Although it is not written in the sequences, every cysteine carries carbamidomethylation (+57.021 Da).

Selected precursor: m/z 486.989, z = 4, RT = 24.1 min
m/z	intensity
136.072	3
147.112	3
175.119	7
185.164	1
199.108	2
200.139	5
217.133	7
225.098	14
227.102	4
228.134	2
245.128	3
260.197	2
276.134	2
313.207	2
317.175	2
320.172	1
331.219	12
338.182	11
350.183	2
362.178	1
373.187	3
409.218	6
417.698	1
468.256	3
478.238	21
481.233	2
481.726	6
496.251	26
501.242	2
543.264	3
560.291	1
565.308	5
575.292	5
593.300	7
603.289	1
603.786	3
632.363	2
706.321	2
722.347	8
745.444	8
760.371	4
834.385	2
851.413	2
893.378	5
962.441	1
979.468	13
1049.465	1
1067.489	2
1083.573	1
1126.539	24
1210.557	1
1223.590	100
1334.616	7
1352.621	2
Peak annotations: y10 1223.590, b5 496.251, y9 1126.539, b5-H2O 478.238, b2 225.098, y8 979.468, y2 331.219, b3 338.182, b7 722.347, y11-H2O 1334.616, y1 175.119, b6 593.300, PF-CO internal 217.133, y8-NH3^2 481.726, b4 409.218, b6-H2O 575.292, a6 565.308, PE internal 227.102, PFQ internal 373.187, y5-NH3 543.264, y10-NH3^2 603.786, a5 468.256, PF internal 245.128, y8-H2O^2 481.233, y7 851.413, y6-NH3 706.321, y2-H2O 313.207, FQ internal 276.134, y7-NH3 834.385, PE-CO internal 199.108, PFQQ internal 501.242, y11 1352.621, y7-NH3^2 417.698, y5 560.291, y6^2 362.178, y8-NH3 962.441, b3-H2O 320.172
Shortlist: {"SHIASPEPFQQYGGDRR": "99%"}
Chemical formula: C84H125N27O27
Calculated monoisotopic mass: 1943.9238 Da
Intensity explained: 87%
Backbone bonds with an ion: 13 of 16
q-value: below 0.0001
From protein: Uncharacterized protein (SMACR_00867, A0A8S9A678)
Location: 490-506
Species: Sordaria macrospora
Measured neutral mass: 1943.927 Da

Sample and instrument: The sample was obtained from Sordaria macrospora. Conditions of this sample: strain: R19027 (wild type); genotype: wild type; genome: PRJNA391581; material: mycelium; time: 7 days; medium: BMM liquid medium; method: trypsin digestion, pH 8. Protease used: trypsin.